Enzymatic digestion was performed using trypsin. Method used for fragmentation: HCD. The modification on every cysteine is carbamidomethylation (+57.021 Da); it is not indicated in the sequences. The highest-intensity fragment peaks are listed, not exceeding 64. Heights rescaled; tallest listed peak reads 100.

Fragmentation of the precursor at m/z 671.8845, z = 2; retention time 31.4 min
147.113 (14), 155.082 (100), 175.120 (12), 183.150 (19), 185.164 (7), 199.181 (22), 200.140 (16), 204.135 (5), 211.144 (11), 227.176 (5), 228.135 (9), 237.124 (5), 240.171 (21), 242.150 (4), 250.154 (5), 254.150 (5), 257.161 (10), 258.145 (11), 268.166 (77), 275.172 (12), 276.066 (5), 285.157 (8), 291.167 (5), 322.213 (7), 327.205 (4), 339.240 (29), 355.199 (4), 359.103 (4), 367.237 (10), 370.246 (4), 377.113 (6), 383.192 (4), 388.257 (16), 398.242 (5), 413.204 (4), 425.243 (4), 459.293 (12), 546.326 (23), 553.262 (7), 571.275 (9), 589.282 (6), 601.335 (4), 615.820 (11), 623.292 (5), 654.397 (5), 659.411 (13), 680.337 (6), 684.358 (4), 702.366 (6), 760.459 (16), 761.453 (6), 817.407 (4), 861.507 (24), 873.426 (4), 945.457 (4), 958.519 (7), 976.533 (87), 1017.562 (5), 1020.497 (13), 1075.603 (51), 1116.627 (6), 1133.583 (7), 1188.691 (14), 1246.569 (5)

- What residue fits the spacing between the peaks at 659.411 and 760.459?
  Delta = 101.048; match: threonine (T) (residue mass 101.048).

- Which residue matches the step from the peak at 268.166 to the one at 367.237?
  Gap 99.071: valine (V), residue mass 99.068.

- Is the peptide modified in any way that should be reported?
  No, nothing to report.

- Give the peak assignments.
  {"147.11": "y1", "155.08": "b2", "183.15": "int(PL-CO)", "211.14": "int(PL)", "240.17": "a3", "242.15": "int(LQ)", "250.15": "b3-H2O", "257.16": "y2-H2O", "258.15": "y2-NH3", "268.17": "b3", "275.17": "y2", "339.24": "a4", "367.24": "b4", "370.25": "y3-H2O", "388.26": "y3", "425.24": "int(PLVD)", "459.29": "y4", "546.33": "y5", "659.41": "y6", "684.36": "b7", "760.46": "y7", "861.51": "y8", "958.52": "y9-H2O", "976.53": "y9", "1075.60": "y10", "1188.69": "y11"}

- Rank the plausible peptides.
  GPLVDTTLSALQK
Reliability: confident, 99%

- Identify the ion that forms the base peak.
  The signal at m/z 155.082 is annotated b2: the first 2 residues (GP), charge 1+.

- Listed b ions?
  b2, b3, b4 and b7.

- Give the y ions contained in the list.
  y1, y2, y3, y4, y5, y6, y7, y8, y9, y10 and y11.

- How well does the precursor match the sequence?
  m/z calculated: 671.8825. Resulting error: +3.0 ppm.